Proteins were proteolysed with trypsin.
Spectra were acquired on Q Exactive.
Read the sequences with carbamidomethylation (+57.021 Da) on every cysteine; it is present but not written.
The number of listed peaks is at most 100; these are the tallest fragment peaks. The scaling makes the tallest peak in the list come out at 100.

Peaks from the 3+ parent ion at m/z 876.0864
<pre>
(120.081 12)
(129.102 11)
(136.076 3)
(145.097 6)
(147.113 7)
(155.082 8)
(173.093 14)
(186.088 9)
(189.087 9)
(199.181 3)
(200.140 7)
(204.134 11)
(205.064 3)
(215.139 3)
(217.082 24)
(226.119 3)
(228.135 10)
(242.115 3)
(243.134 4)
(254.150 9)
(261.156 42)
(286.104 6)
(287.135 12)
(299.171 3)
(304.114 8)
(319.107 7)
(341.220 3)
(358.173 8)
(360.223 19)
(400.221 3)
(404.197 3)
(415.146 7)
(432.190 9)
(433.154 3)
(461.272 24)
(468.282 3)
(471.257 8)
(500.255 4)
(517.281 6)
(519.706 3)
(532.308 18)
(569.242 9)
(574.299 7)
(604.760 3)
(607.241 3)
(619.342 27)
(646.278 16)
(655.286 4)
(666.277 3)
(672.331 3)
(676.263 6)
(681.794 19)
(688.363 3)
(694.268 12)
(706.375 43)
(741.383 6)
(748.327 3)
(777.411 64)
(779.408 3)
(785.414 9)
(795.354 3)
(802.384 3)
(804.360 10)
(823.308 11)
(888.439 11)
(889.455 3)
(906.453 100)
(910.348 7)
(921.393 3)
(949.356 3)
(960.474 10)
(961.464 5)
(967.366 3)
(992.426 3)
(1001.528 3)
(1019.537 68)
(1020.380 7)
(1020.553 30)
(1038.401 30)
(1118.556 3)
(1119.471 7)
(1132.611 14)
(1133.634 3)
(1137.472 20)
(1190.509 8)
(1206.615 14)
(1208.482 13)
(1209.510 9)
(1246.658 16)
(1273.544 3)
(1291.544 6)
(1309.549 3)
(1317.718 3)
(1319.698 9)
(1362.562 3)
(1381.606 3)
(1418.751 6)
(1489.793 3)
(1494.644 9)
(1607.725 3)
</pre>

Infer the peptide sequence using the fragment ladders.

Charge 3+ and m/z 876.0864 put the neutral mass of the precursor at 2625.237 Da.

y series, reading in from the C-terminus, initial value water plus a proton (19.018):
y1 147.113: +128.095 = K
y2 204.134: +57.021 = G
y3 261.156: +57.022 = G
y4 360.223: +99.067 = V
y5 461.272: +101.049 = T
y6 532.308: +71.036 = A
y7 619.342: +87.034 = S
y8 706.375: +87.033 = S
y9 777.411: +71.036 = A
y10 906.453: +129.042 = E
y11 1019.537: +113.084 = L/I
y12 1132.611: +113.074 = L/I
y13 1246.658: +114.047 = N
y15 1418.751: +172.093 = tentatively A + T, order unknown
y16 1489.793: +71.042 = A
From: last y ion; to: whole peptide (MH+); difference: 1136.45 = an unassigned stretch

The b ions, taken from the N-terminus, build up from a proton (1.007):
b2 217.082: +216.075 = tentatively D + T, or E + S, order unknown
b3 304.114: +87.032 = S
b4 433.154: +129.040 = E
b? 694.268: +261.114 = tentatively F + N, order unknown
b? 823.308: +129.040 = E
b? 910.348: +87.040 = S
b? 967.366: +57.018 = G
b? 1038.401: +71.035 = A
b? 1137.472: +99.071 = V
b? 1309.549: +172.077 = tentatively A + T, order unknown
b? 1494.644: +185.095 = tentatively A + N, or G + Q, order unknown
b? 1607.725: +113.081 = L/I

b 1309.549 plus y 1418.751 differs from the neutral mass plus two protons by 101.05 = T
b 1309.549 plus y 1246.658 differs from the neutral mass plus two protons by 71.04 = A

From these steps alone: <gap 216.075>SE<gap 261.114>ESGAVATANLLEASSATVGGK. Read L as L or I.

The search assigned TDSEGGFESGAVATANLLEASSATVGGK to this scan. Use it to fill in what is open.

- TD: calculated 216.075, observed 216.075
- GGF: calculated 261.111, observed 261.114
Whole peptide: calculated 2625.241 Da, measured 2625.237.

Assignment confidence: very strong, 99%
Ions assigned: 120.081 imm(F); 129.102 y1-H2O; 145.097 internal AT-CO; 147.113 y1; 155.082 internal AT-H2O; 173.093 internal AT; 186.088 internal AN; 189.087 a2; 200.140 internal NL-CO; 204.134 y2; 215.139 internal LE-CO; 217.082 b2; 228.135 internal NL; 243.134 internal LE; 261.156 y3; 286.104 b3-H2O; 287.135 internal TAN; 299.171 internal ANL; 304.114 b3; 341.220 internal NLL; 358.173 internal ATAN; 360.223 y4; 400.221 internal TANL; 415.146 b4-H2O; 433.154 b4; 461.272 y5; 532.308 y6; 619.342 y7; 666.277 a7; 676.263 b7-H2O; 688.363 y8-H2O; 694.268 b7; 706.375 y8; 777.411 y9; 823.308 b8; 888.439 y10-H2O; 906.453 y10; 910.348 b9; 949.356 b10-H2O; 967.366 b10; 1001.528 y11-H2O; 1019.537 y11; 1020.380 b11-H2O; 1038.401 b11; 1119.471 b12-H2O; 1132.611 y12; 1137.472 b12; 1190.509 b13-H2O; 1246.658 y13; 1291.544 b14-H2O; 1309.549 b14; 1418.751 y15; 1489.793 y16; 1494.644 b16; 1607.725 b17